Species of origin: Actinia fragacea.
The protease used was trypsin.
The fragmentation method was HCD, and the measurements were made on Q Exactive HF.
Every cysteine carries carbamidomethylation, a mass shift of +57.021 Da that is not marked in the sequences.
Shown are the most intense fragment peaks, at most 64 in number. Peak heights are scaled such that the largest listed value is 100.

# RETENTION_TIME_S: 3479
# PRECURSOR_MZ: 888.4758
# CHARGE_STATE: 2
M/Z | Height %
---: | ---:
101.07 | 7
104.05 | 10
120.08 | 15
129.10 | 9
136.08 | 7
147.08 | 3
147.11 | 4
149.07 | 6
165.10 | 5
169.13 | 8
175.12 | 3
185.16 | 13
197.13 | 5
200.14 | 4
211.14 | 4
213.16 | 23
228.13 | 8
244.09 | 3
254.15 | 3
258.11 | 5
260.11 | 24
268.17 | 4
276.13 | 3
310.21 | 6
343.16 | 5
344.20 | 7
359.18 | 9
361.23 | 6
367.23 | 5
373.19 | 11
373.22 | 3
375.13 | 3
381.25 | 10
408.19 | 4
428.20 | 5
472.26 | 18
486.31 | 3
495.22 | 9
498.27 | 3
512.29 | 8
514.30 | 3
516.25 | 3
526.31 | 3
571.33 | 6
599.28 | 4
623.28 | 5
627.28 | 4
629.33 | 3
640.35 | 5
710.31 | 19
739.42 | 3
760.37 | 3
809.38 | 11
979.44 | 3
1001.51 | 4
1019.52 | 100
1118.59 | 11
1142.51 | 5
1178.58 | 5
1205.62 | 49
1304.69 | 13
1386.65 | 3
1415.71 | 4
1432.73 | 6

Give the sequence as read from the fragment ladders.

With m/z 888.4758 and charge 2+, the precursor has a neutral mass of 1774.937 Da.

y series, read from the C-terminus, beginning at water plus a proton (19.018):
y1 147.11: +128.09 = K
y3 408.19: +261.08 = a mass that would fit C(+57.02) + T, or M(+15.99) + N
y4 495.22: +87.03 = S
y5 623.28: +128.06 = Q
y6 710.31: +87.03 = S
y7 809.38: +99.07 = V
y9 1019.52: +210.14 = a mass that would fit L/I + P
y10 1118.59: +99.07 = V
y11 1205.62: +87.03 = S
y12 1304.69: +99.07 = V
y13 1432.73: +128.04 = Q
Spacing between the final y ion and MH+: 343.21 = a gap that this step does not resolve

b ions, from the N-terminus, starting at a proton (1.007):
b2 213.16: +212.15 = a mass that would fit L/I + V
b3 344.20: +131.04 = M
b4 472.26: +128.06 = Q
b5 571.33: +99.07 = V

From these steps alone: [212.15 Da]MQVSV[210.14 Da]VSQS[261.08 Da]K.

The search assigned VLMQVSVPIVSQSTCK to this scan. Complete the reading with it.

212.15: VL, 212.152 by calculation
210.14: PI, 210.137 by calculation
261.08: TC[Carbamidomethyl], 261.078 by calculation
Whole peptide: calculated 1774.932 Da, measured 1774.937.

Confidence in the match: near certain
Fragment annotation: y1 +K at 147.11, y3 +TC at 408.19, y4 +S at 495.22, y5 +Q at 623.28, y6 +S at 710.31, y7 +V at 809.38, y9 +PI at 1019.52, y10 +V at 1118.59, y11 +S at 1205.62, y12 +V at 1304.69, y13 +Q at 1432.73, b2 +VL at 213.16, b3 +M at 344.20, b4 +Q at 472.26, b5 +V at 571.33, y1-H2O at 129.10, y9-H2O at 1001.51, y13-NH3 at 1415.71, b6-H2O at 640.35, b7-H2O at 739.42, a2 at 185.16, internal VP-CO at 169.13, internal VP at 197.13, internal QV-CO at 200.14, internal PI at 211.14, internal QV at 228.13, internal MQ at 260.11, internal VPI at 310.21, internal MQV at 359.18, internal LMQ at 373.19, Imm-Q at 101.07, Imm-M at 104.05